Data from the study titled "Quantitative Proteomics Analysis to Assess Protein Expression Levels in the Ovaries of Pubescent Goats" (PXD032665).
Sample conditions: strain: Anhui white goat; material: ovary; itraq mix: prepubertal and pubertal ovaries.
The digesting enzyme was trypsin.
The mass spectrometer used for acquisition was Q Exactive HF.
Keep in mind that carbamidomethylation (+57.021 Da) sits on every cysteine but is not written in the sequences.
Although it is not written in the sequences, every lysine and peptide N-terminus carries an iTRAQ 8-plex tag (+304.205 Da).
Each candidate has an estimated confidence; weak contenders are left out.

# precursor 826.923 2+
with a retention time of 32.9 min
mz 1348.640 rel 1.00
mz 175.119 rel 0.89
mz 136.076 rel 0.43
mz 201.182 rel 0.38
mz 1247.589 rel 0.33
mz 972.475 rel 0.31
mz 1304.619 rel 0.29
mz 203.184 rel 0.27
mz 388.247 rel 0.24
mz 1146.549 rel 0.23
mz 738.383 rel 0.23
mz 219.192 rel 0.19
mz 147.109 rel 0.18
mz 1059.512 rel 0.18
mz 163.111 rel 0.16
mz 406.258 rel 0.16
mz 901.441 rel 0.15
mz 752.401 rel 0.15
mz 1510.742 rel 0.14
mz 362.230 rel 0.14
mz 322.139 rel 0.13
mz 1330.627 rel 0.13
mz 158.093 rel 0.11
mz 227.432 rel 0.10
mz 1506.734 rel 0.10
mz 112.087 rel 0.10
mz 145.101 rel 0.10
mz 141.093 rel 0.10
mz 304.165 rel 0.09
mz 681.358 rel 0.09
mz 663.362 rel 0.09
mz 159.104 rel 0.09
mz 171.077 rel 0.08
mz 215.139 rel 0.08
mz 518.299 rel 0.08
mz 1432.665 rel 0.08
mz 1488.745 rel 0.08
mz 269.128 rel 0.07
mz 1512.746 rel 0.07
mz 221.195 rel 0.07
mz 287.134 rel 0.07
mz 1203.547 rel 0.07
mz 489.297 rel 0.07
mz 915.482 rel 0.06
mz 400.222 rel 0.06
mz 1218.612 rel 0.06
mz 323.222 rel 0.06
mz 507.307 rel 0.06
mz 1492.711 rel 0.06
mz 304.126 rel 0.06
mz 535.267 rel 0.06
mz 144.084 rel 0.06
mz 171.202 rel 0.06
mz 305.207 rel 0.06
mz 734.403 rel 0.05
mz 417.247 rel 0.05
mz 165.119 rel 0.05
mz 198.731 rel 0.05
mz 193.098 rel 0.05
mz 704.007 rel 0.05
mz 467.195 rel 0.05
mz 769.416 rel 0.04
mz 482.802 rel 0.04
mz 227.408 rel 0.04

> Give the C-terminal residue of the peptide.
That is arginine (R).

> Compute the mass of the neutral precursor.
That works out to 1651.831 Da: (m/z − 1.00728) × 2.

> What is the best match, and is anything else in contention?
  TTSSAYGYTLER [0.99]

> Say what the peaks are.
- 112.087: immonium R-NH3
- 136.076: immonium Y
- 158.093: y1-NH3
- 175.119: y1
- 215.139: int. TL
- 287.134: y2-NH3
- 304.165: y2
- 322.139: int. SAY
- 400.222: y3-NH3
- 406.258: b1
- 417.247: y3
- 489.297: b2-H2O
- 507.307: b2
- 518.299: y4
- 663.362: b4-H2O
- 681.358: y5
- 734.403: b5-H2O
- 738.383: y6
- 752.401: b5
- 901.441: y7
- 915.482: b6
- 972.475: b7
- 1059.512: y9
- 1146.549: y10
- 1218.612: b9-H2O
- 1247.589: y11

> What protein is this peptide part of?
Pyruvate dehydrogenase phosphatase regulatory subunit, mitochondrial (PDPR, A0A452EW56), residues 811 to 822; it is shared, with other genes numbering 1.

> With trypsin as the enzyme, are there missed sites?
No missed sites.

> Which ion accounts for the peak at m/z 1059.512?
The identity of the m/z 1059.512 peak is y9: the last 9 residues (SAYGYTLER), charge 1+.